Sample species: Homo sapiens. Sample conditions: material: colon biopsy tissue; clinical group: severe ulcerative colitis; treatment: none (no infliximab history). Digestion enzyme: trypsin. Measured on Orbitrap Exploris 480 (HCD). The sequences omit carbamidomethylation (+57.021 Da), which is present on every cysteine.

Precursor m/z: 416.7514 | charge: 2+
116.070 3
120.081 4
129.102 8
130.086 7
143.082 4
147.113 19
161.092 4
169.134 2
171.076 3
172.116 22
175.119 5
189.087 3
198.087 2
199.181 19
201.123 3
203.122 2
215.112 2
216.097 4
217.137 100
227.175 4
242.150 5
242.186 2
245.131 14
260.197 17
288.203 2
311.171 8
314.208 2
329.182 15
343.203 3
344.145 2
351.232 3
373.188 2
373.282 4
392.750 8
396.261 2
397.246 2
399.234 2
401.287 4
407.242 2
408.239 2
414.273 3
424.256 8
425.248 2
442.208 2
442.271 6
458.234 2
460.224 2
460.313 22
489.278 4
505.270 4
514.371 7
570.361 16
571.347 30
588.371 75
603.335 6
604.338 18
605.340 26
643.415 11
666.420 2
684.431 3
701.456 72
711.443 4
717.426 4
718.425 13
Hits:
1. MLQSLLK (highly likely, 85%)
2. MLQSIIK (less likely, 15%)
Mass error: -0.7 ppm
Intensity explained: 70%
Bond coverage: 6 of 6
Residues whose order the peaks leave open: none
Peak labels, taking the likeliest candidate: y1-H2O 129.10 | y1-NH3 130.09 | y1 147.11 | int(QS-H2O) 198.09 | int(LL-CO) 199.18 | int(SL) 201.12 | int(QS) 216.10 | a2 217.14 | int(LL) 227.18 | int(LQ) 242.15 | y2-H2O 242.19 | b2 245.13 | y2 260.20 | int(LQS-H2O) 311.17 | int(SLL) 314.21 | int(LQS) 329.18 | y6++ 351.23 | b3 373.19 | y3 373.28 | precursor-NH3++ 408.24 | b4-H2O 442.21 | b4 460.22 | y4 460.31 | y5-H2O 570.36 | y5-NH3 571.35 | y5 588.37 | y6-NH3 684.43 | y6 701.46